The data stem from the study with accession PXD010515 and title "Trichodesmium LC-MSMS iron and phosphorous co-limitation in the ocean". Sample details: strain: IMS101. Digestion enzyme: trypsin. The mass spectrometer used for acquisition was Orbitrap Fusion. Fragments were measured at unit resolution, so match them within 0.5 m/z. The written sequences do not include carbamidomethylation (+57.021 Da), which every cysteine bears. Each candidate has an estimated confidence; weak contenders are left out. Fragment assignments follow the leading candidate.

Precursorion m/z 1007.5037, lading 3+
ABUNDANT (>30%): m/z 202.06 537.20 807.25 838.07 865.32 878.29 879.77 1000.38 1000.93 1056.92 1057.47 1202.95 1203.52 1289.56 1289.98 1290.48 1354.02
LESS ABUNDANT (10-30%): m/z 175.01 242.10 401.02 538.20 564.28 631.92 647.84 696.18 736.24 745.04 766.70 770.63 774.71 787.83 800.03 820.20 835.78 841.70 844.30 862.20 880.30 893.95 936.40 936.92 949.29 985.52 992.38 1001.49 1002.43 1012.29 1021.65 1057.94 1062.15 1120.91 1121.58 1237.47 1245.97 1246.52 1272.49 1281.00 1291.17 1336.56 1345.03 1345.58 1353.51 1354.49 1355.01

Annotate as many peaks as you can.
* 175.01 = y1
* 537.20 = y4
* 862.20 = y7
* 1203.52 = y10
* 787.83 = y13^2
* 879.77 = y15^2
* 936.40 = y16^2
* 1000.93 = y17^2
* 1057.47 = y18^2
* 1120.91 = y19^2
* 1202.95 = y20^2
* 1245.97 = y21^2
* 1289.98 = y22^2
* 1354.02 = y23^2
* 202.06 = b2
* 844.30 = y14^2 or y7-H2O
* 538.20 = y4 13C

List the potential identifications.
SNIQSSYQIQLANQNQGQRPIDFSQR (prob. 99%)

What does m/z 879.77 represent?
m/z 879.77 is identified as y15^2, representing the last 15 residues (ANQNQGQRPIDFSQR), charge 2+.

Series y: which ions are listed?
y1, y4, y7, y10, y13, y15, y16, y17, y18, y19, y20, y21, y22 and y23.

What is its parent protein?
Glycine dehydrogenase (decarboxylating) (gcvP, Q10UY1), residues 7 to 32.

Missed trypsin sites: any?
No missed sites.